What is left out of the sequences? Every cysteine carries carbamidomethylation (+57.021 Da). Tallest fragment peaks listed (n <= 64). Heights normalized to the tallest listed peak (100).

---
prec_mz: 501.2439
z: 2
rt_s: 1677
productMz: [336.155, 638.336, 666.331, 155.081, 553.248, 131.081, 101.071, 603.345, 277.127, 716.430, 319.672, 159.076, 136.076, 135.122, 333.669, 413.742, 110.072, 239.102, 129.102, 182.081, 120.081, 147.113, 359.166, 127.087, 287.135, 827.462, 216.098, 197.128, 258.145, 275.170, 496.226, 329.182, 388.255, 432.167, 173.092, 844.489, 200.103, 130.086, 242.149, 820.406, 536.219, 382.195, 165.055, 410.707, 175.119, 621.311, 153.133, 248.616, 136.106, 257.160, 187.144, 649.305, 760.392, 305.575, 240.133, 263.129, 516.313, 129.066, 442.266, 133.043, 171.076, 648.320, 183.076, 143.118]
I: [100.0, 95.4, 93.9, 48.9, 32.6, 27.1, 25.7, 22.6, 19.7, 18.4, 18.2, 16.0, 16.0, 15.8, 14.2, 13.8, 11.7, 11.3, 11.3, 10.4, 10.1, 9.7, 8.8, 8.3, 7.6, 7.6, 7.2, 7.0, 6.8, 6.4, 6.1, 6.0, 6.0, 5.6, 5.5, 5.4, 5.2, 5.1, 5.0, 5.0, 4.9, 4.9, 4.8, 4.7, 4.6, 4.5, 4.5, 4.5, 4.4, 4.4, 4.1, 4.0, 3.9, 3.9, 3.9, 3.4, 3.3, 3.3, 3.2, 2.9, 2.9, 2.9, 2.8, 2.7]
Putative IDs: {"SRDHGLPGY": "firm, 99%"}
Formula: C43H64N14O14; Mass error: +0.6 ppm; Bond coverage: 6 of 8; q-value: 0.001; Precursor neutral mass: 1000.473 Da; Residues whose order the peaks leave open: S1-D3
Identified fragments: 110.07 immonium H | 127.09 int. PG-CO | 136.08 immonium Y | 155.08 int. PG | 182.08 y1 | 239.10 y2 | 248.62 b4++ | 277.13 b5++ | 333.67 b6++ | 336.16 y3 | 359.17 b3 | 382.20 b7++ | 410.71 b8++ | 496.23 b4 | 536.22 b5-NH3 | 553.25 b5 | 638.34 a6 | 648.32 b6-H2O | 649.31 b6-NH3 | 666.33 b6 | 820.41 b8

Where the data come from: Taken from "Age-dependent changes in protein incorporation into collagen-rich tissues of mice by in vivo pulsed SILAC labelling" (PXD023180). Source species: Mus musculus. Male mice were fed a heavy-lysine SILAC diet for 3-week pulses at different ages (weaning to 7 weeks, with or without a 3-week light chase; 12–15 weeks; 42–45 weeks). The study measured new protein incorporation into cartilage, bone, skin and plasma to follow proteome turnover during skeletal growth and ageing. Conditions of this sample: treatment: pulsed SILAC heavy lysine diet. Digested with trypsin. These are HCD spectra.